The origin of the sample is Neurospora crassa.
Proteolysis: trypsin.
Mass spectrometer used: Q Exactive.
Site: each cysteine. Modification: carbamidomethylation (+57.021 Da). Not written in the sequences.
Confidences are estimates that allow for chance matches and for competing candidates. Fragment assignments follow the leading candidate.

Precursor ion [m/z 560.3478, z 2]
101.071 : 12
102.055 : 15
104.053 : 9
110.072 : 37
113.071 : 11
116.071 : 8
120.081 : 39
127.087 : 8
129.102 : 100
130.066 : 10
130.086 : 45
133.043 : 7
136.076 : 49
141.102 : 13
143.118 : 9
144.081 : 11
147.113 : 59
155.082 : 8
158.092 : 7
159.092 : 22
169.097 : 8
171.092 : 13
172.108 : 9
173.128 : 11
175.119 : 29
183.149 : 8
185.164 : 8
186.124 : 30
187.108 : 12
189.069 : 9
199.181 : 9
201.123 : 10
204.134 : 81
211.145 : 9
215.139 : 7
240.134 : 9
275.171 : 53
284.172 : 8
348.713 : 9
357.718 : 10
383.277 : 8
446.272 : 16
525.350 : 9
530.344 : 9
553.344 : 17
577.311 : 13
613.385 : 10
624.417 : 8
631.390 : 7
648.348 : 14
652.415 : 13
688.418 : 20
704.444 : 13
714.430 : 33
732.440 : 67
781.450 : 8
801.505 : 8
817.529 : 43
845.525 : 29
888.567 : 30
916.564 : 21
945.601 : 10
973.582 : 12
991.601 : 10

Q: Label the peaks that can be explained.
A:
147.113 → y1 +K
204.134 → y2 +G
275.171 → y3 +A
383.277 → b3 +RLI
530.344 → b4 +F
631.390 → b5 +T
732.440 → b6 +T
845.525 → b7 +I
916.564 → b8 +A
973.582 → b9 +G
129.102 → y1-18
130.086 → y1-17
186.124 → y2-18
187.108 → y2-17
613.385 → b5-18
714.430 → b6-18
357.718 → b6-18^2
704.444 → a6
817.529 → a7
888.567 → a8
120.081 → Imm-F

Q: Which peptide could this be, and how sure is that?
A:
* RLIFTTIAGK (99%)

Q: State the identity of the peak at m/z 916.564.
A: Peak m/z 916.564 -> b8: the first 8 residues (RLIFTTIA), charge 1+.

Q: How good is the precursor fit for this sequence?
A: Theoretical m/z 560.3479; mass error -0.1 ppm.

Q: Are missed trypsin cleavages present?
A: Missed cleavages: 1; C-terminal to R1.

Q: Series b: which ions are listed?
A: b3, b4, b5, b6, b7, b8 and b9.